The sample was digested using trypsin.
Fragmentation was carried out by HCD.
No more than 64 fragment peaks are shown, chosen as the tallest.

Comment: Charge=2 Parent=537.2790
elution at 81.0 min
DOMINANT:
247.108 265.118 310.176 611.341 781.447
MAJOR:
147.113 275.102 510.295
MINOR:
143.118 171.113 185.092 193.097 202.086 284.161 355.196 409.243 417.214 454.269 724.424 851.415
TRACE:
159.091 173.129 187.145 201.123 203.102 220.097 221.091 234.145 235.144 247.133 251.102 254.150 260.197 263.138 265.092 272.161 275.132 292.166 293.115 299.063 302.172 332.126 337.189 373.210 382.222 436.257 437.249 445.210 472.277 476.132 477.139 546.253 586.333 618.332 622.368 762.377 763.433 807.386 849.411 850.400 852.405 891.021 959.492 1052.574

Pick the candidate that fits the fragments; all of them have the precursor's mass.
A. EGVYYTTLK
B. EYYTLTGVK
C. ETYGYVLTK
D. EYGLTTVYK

EYGLTTVYK, candidate D.

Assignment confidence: confident
Explained peaks:
- 147.113: y1
- 310.176: y2
- 409.243: y3
- 510.295: y4
- 611.341: y5
- 724.424: y6
- 781.447: y7
- 293.115: b2
- 292.166: y2-H2O
- 247.133: y4-NH3 2+
- 763.433: y7-H2O
- 382.222: y7-H2O 2+
- 275.102: b2-H2O
- 332.126: b3-H2O
- 445.210: b4-H2O
- 546.253: b5-H2O
- 265.118: a2
- 143.118: int. GL-CO
- 171.113: int. GL
- 173.129: int. TV-CO
- 185.092: int. TT-H2O
- 193.097: int. YG-CO
- 201.123: int. TV
- 203.102: int. TT
- 221.091: int. YG
- 235.144: int. VY-CO
- 254.150: int. GLT-H2O
- 263.138: int. VY
- 272.161: int. GLT
- 284.161: int. TTV-H2O
- 302.172: int. TTV
- 373.210: int. GLTT